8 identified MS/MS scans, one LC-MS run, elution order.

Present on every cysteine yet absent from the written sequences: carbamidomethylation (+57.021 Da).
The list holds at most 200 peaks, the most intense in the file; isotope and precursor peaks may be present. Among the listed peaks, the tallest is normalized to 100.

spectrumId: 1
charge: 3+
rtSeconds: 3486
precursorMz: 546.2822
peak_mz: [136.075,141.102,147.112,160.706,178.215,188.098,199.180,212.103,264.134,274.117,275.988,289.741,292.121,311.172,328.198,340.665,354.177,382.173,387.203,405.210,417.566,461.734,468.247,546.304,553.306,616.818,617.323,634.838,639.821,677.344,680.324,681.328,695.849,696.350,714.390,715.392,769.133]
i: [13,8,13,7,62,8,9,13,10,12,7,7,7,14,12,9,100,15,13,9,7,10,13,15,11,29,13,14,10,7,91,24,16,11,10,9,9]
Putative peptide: QYLPNVK(gg)PDSSFK (strong)
Intensity explained: 44%
Protein: ER membrane protein complex subunit 1 (EMC1, Q8N766)
Location: 559-571
Measured neutral mass: 1635.825 Da
Labelled peaks:
147.11: y1
468.25: y4
680.32: y6
340.67: y6^2
461.73: y7^2
616.82: y10^2
405.21: b3
274.12: b2-H2O
387.20: b3-H2O
264.13: a2
311.17: int(PNV)
553.31: int(PNVK(gg))
136.08: Y immonium
617.32: y10^2 isotope
681.33: y6 isotope

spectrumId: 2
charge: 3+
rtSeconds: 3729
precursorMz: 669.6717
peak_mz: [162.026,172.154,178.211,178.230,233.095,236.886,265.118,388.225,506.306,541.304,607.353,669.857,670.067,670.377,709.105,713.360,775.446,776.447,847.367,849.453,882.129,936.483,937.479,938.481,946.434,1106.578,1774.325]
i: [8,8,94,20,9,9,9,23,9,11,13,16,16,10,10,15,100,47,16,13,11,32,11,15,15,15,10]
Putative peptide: SCEK(gg)EVVSAQPATFLAR (strong)
Intensity explained: 40%
Protein: Progranulin (GRN, P28799)
Location: 494-510
Measured neutral mass: 2005.993 Da
Labelled peaks:
506.31: y4
607.35: y5
775.45: y7
388.23: y7^2
847.37: b6
946.43: b7
776.45: y7 isotope

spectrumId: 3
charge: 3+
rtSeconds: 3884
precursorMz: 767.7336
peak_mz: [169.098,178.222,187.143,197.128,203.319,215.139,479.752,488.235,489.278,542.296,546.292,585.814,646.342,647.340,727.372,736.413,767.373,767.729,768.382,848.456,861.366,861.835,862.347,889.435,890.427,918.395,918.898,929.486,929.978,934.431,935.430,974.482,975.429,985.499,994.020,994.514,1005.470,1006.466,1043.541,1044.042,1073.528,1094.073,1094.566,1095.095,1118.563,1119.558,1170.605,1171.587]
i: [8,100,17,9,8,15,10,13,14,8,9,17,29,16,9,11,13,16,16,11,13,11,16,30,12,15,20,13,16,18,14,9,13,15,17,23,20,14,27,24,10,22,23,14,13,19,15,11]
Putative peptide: NLK(gg)EQGVTFPAIGSQAAEQAK (strong)
Intensity explained: 19%
Protein: Signal transducing adapter molecule 1 (STAM, Q92783)
Location: 134-154
Measured neutral mass: 2300.179 Da
Labelled peaks:
546.29: y5
889.44: y9
1170.61: y12
585.81: y12^2
1094.07: y20^2
727.37: b5
985.50: y10-NH3
767.73: parent^3
1094.57: y20^2 isotope

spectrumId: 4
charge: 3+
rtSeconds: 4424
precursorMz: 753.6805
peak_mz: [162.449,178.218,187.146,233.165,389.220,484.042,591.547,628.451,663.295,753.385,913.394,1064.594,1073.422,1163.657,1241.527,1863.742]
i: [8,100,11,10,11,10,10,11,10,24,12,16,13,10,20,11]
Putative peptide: FLQLNK(gg)CPACFGTSWCR (strong)
Intensity explained: 23%
Protein: Divergent protein kinase domain 2A (DIPK2A, Q8NDZ4)
Location: 49-65
Measured neutral mass: 2258.020 Da
Labelled peaks:
913.39: y7
1073.42: y8
1241.53: y10
389.22: b3
233.17: a2

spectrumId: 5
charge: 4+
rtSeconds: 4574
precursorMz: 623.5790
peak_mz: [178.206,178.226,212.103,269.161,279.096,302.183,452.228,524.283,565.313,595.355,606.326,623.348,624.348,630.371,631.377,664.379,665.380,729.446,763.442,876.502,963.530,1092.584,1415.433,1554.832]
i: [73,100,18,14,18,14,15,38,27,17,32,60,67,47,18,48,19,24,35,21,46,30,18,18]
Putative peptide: GTHGVIVVYDVTSAESFVNVK(gg)R (strong)
Intensity explained: 43%
Protein: Ras-related protein Rab-35 (RAB35, Q15286)
Location: 80-101
Measured neutral mass: 2490.287 Da
Labelled peaks:
630.37: y4
729.45: y5
876.50: y6
963.53: y7
1092.58: y8
452.23: b5
565.31: b6
664.38: b7
763.44: b8
279.10: int(YD)
631.38: y4 isotope
665.38: b7 isotope

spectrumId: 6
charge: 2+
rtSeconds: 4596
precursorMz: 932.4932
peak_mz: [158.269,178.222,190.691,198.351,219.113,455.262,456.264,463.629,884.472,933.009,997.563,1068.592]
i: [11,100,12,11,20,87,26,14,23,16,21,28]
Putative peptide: AFFTSK(gg)ALNMAIPGGPK (strong)
Intensity explained: 56%
Protein: Pre-mRNA-processing-splicing factor 8 (PRPF8, Q6P2Q9)
Location: 262-278
Measured neutral mass: 1862.972 Da
Labelled peaks:
455.26: y5
884.47: y9
997.56: y10
1068.59: y11
219.11: b2
456.26: y5 isotope

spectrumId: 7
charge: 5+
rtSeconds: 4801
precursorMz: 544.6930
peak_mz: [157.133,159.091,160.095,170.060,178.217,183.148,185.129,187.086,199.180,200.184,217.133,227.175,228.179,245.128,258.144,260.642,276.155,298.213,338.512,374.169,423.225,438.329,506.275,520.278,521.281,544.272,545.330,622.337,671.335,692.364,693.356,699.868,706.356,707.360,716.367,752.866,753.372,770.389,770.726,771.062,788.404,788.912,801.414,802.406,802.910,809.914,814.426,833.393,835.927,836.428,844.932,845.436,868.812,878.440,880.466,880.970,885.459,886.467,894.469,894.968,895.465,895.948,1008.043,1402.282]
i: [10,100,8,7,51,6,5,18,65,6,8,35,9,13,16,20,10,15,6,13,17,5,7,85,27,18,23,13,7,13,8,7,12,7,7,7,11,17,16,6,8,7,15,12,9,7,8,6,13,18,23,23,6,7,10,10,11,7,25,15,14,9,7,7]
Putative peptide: LLALYNQGHIK(gg)PHIDSVWPFEK (strong)
Intensity explained: 52%
Protein: Synaptic vesicle membrane protein VAT-1 homolog (VAT1, Q99536)
Location: 345-366
Measured neutral mass: 2718.429 Da
Labelled peaks:
276.16: y2
423.23: y3
520.28: y4
260.64: y4^2
706.36: y5
770.39: y18^3
227.18: b2
298.21: b3
258.14: y2-H2O
788.40: y6-NH3
199.18: a2
157.13: int(LA-CO)
185.13: int(LA)
217.13: int(PF-CO)
245.13: int(PF)
374.17: int(PFE)
159.09: W immonium
160.10: W immonium isotope
200.18: a2 isotope
228.18: b2 isotope
521.28: y4 isotope
707.36: y5 isotope
770.73: y18^3 isotope
771.06: y18^3 2nd isotope

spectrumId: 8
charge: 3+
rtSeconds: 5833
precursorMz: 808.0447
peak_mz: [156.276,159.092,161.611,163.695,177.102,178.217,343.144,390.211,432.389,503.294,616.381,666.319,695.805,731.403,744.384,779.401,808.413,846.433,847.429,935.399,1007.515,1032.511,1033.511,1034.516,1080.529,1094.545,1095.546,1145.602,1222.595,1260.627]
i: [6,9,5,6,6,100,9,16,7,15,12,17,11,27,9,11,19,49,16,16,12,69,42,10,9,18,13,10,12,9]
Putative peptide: YPDAK(gg)MDPMNIWDDIITNR (strong)
Intensity explained: 56%
Protein: DNA-dependent protein kinase catalytic subunit (PRKDC, P78527)
Location: 3168-3186
Measured neutral mass: 2421.112 Da
Labelled peaks:
390.21: y3
503.29: y4
616.38: y5
731.40: y6
846.43: y7
1032.51: y8
1145.60: y9
744.38: y12^2
935.40: b7
695.81: b11^2
343.14: int(PMN)
159.09: W immonium
847.43: y7 isotope
1033.51: y8 isotope
1034.52: y8 2nd isotope

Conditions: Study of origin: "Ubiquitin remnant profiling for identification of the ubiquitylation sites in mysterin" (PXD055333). Sample source (organism): Homo sapiens. HEK293T lysates trypsin-digested; K-ε-GG ubiquitin remnant peptides enriched (PTMScan kit); EASY-nLC 1200 C18 120-min gradient; Orbitrap Fusion Lumos DDA, HCD 30%. Recorded for this sample: strain: HEK293T; material: cells; genotype: mysterin RZ finger mutant (H4509A) overexpression; extract: K-ε-GG ubiquitin remnant peptide enrichment. Digestion of the proteins employed trypsin. Instrument used: Orbitrap Fusion Lumos. Fragmentation used: HCD.